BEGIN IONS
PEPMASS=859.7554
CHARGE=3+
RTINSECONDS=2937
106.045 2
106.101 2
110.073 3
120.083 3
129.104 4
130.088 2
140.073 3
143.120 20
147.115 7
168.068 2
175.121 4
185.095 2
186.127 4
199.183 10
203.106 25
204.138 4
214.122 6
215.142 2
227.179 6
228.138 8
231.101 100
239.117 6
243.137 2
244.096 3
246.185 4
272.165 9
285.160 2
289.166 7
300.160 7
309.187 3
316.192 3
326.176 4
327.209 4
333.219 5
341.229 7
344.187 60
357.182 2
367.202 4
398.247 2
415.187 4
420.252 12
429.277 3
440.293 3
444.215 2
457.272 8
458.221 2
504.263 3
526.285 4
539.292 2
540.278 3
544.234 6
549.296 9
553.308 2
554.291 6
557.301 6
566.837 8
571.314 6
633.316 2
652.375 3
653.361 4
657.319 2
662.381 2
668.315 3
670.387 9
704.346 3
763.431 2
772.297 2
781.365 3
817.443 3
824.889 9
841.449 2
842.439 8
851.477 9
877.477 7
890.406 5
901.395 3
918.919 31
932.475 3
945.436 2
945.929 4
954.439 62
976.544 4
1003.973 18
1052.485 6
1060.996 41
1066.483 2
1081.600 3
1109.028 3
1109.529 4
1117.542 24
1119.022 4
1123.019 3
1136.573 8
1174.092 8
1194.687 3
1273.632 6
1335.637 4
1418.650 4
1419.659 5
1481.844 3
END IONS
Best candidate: TEIINVAGMSC(cam)QHC(cam)VNTIESSVK
Conf.: near certain, 99%
Lower-ranked matches: none in contention
Modified residues: carbamidomethylation on C11 and carbamidomethylation on C14; Molecular formula: C105H177N31O38S3; Theoretical neutral mass: 2576.2033 Da; Mass error: +15.9 ppm; Explained intensity: 75%; Bonds covered: 20 of 22; Protein: Copper chaperone (copZ, A0A1D2K511); Location: 3-25; Organism: Brochothrix thermosphacta; Observed mass: 2576.244 Da; Residues whose order the peaks leave open: T1-E2, C11-Q12
Peak annotations:
b2: 231.101
y17 2+: 954.439
b3: 344.187
y19 2+: 1060.996
y16 2+: 918.919
a2: 203.106
y20 2+: 1117.542
y18 2+: 1003.973
y4: 420.252
internal-II-CO: 199.183
y14 2+: 824.889
b6: 670.387
y5: 549.296
y21 2+: 1174.092
b4: 457.272
y10: 1136.573
internal-IN: 228.138
y1: 147.115
y8: 877.477
y11: 1273.632
b5: 571.314
b5-NH3: 554.291
y19-NH3 2+: 1052.485
internal-NV: 214.122
internal-II: 227.179
y15 2+: 890.406
y3: 333.219
internal-INV: 327.209
b6-NH3: 653.361
y1-H2O: 129.104
y2: 246.185
y20-NH3 2+ isotope: 1109.529
internal-NV-CO: 186.127
y17-NH3 2+: 945.929
y9: 976.544
b3-H2O: 326.176
y13 2+: 781.365
a4: 429.277
Imm-H: 110.073
b6-H2O: 652.375
b20 2+: 1123.019
internal-IINV: 440.293
y20-NH3 2+: 1109.028
a3: 316.192
y1-NH3: 130.088
y7: 763.431
b5-H2O: 553.308
y17-H2O 2+: 945.436
internal-TI: 215.142
internal-INVA: 398.247
internal-NVA: 285.160
internal-EI: 243.137
y6: 662.381

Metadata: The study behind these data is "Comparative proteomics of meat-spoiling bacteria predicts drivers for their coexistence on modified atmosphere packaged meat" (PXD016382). The peptides result from digestion with trypsin. Spectra were recorded on Q Exactive HF-X using HCD fragmentation.